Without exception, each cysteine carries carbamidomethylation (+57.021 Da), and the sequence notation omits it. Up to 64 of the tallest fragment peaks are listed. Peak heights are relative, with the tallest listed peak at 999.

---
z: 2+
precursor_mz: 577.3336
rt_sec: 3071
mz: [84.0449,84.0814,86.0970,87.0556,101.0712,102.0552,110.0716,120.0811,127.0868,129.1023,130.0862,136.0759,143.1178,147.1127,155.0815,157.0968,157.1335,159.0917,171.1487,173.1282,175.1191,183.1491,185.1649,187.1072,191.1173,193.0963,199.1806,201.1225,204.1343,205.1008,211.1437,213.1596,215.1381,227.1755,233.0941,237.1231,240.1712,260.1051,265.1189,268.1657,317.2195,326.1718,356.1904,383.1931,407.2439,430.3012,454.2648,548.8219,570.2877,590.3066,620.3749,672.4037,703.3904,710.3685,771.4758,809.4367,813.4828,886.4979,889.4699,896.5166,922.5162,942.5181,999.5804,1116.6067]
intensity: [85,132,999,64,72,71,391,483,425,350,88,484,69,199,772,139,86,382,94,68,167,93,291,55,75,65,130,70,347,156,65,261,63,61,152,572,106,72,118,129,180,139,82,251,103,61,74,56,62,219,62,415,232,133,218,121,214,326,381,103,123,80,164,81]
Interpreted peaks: y1 = 147.1127, y2 = 204.1343, y3 = 317.2195, y4 = 430.3012, y7 = 672.4037, y8 = 771.4758, y9 = 886.4979, y10 = 999.5804, y11++ = 548.8219, b2 = 155.0815, b3 = 268.1657, b4 = 383.1931, y1-H2O = 129.1023, y1-NH3 = 130.0862, y2-NH3 = 187.1072, a2 = 127.0868, a3 = 240.1712, int(PLD) = 326.1718, int(GNAL) = 356.1904, imm(K-NH3) = 84.0814, imm(L/I) = 86.0970, imm(N) = 87.0556
Interpretation: GPLDVGNALIGK
Confidence in the match: 99%
Calculated monoisotopic mass: 1152.6503 Da
Error: +2.1 ppm
Protein: Protein unc-45 homolog B (PSYICH_LOCUS8269, A0A9P0G9S0)
Protein's organism: Psylliodes chrysocephalus
Measured neutral mass: 1152.653 Da

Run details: Organism(s): Psylliodes chrysocephalus. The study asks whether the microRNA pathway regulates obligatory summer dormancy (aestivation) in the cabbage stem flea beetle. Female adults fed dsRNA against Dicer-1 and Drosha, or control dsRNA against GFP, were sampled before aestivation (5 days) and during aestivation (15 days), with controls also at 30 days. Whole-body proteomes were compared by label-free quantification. Cleavage enzyme: trypsin. Peptides were fragmented with HCD and the spectra were recorded on Q Exactive.